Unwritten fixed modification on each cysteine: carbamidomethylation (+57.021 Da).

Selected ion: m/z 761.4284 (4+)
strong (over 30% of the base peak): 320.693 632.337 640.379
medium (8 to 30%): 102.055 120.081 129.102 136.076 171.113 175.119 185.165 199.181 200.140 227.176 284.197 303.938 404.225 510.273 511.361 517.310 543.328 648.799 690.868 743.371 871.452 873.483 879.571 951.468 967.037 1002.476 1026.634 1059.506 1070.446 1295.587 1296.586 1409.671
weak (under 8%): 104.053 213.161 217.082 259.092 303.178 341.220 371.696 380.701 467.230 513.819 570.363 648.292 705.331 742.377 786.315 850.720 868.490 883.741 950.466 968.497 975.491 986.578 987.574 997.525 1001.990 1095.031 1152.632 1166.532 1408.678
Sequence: VLGKLPSLAFLYMEKNQLEEVPSALPR (probable, 90%)
Mods: none
Formula: C140H228N34O39S
Calculated monoisotopic mass: 3041.6624 Da
Error: +7.3 ppm
Intensity explained: 38%
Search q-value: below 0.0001
Protein match: Prolargin (Prelp, Q9JK53)
Residues: 141-167
Taxon: Mus musculus
Neutral mass: 3041.684 Da
Annotated peaks: [(102.055, "immonium E"), (104.053, "immonium M"), (120.081, "immonium F"), (136.076, "immonium Y"), (175.119, "y1"), (185.165, "a2"), (213.161, "b2"), (320.693, "y6++"), (511.361, "b5"), (513.819, "b10++"), (543.328, "y5"), (570.363, "b11++"), (640.379, "y6"), (868.490, "y8"), (879.571, "b9"), (967.037, "b17++"), (997.525, "y9"), (1026.634, "b10"), (1152.632, "b20++")]

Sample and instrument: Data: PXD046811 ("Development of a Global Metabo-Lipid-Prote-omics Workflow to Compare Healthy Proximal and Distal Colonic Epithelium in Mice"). The specimen is from Mus musculus. The sample: genotype: wild type; health: healthy. The peptides result from digestion with trypsin. Data were collected with HCD fragmentation on Q Exactive HF-X.